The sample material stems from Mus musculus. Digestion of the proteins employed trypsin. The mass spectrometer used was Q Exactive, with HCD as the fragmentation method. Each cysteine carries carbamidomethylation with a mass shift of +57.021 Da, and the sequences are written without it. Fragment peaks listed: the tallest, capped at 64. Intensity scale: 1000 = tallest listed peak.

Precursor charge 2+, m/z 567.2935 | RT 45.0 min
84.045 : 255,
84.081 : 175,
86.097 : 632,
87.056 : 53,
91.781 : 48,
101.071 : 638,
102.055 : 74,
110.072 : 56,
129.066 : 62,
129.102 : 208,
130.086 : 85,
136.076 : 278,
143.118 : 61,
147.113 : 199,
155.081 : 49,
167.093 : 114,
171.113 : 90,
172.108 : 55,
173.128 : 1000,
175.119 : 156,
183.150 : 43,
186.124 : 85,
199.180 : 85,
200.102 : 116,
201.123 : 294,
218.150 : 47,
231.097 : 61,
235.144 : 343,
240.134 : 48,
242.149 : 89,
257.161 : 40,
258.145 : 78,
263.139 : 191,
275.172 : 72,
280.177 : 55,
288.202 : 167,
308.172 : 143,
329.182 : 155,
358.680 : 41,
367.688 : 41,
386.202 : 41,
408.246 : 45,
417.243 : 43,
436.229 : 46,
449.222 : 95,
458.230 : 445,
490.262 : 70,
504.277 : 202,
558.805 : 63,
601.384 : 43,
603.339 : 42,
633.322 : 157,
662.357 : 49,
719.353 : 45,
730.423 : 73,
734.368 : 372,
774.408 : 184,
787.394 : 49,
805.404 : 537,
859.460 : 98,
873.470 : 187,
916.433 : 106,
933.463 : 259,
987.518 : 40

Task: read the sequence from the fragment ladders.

The precursor's neutral mass is 1132.572 Da, given m/z 567.2935 and charge 2+.

y ladder, starting at 19.018 for water plus a proton, read from the C-terminus:
y1 175.119: +156.101 = R
y2 288.202: +113.083 = L/I
y3 417.243: +129.041 = E
y4 504.277: +87.034 = S
y5 633.322: +129.045 = E
y6 734.368: +101.046 = T
y7 805.404: +71.036 = A
y8 933.463: +128.059 = Q
Interval from the last y ion to the full peptide (MH+): 200.12 = possibly L/I + S, or T + V

b ladder (N-terminus first), start = proton (1.007):
b2 201.123: +200.116 = possibly L/I + S, or T + V
b3 329.182: +128.059 = Q

Result: [200.116]QATESELR, incomplete where a mass is shown. Any L could be I.

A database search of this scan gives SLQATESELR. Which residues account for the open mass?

SL weighs 200.116, for the gap of 200.116.
Total: 1132.572 Da calculated, 1132.572 Da from the precursor.

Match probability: 99%
Peak annotations: 84.045: imm(E-H2O), 86.097: imm(L/I), 101.071: imm(Q), 102.055: imm(E), 172.108: internal QA-CO, 173.128: a2, 175.119: y1, 200.102: internal QA, 201.123: b2, 231.097: internal TE, 242.149: internal LQ, 288.202: y2, 329.182: b3, 358.680: y6-H2O²⁺, 367.688: y6²⁺, 417.243: y3, 458.230: y8-H2O²⁺, 504.277: y4, 633.322: y5, 734.368: y6, 787.394: y7-H2O, 805.404: y7, 916.433: y8-NH3, 933.463: y8